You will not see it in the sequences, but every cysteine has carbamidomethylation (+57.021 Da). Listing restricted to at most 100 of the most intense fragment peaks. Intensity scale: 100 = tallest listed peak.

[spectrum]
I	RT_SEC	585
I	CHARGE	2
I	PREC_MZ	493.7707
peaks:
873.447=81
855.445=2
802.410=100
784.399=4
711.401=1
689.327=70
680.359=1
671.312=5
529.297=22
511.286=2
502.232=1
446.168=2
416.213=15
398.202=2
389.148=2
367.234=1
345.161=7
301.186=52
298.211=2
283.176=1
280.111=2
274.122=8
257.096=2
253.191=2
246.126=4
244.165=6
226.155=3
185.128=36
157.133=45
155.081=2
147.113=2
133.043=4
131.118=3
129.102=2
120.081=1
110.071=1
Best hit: IALCIDGPK
Match confidence: 0.99
Also possible: none found
Mods: only the fixed ones
Formula: C43H75N11O13S
Precursor mass error: +0.2 ppm
Intensity explained: 96%
Bonds covered: 8 of 8
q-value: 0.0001
Measured neutral mass: 985.527 Da
Stretches of unproven order: none
Peak annotations: y1-H2O 129.102, Imm-C(cam) 133.043, y1 147.113, GP internal 155.081, a2 157.133, b2 185.128, y2-H2O 226.155, y2 244.165, LC-CO internal 246.126, LC internal 274.122, y3-H2O 283.176, b3 298.211, y3 301.186, CID internal 389.148, y4-H2O 398.202, y4 416.213, CIDG internal 446.168, LCID internal 502.232, y5-H2O 511.286, y5 529.297, y6-H2O 671.312, y6 689.327, y7-H2O 784.399, y7 802.410, y8-H2O 855.445, y8 873.447

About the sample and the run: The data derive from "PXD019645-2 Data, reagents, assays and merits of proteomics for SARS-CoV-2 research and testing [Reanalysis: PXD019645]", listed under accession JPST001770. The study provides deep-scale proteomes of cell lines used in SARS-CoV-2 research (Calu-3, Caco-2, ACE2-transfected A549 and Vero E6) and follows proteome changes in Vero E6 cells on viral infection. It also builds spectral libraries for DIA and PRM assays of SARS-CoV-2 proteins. Protein cleavage by trypsin. Spectra were acquired on Orbitrap Fusion Lumos.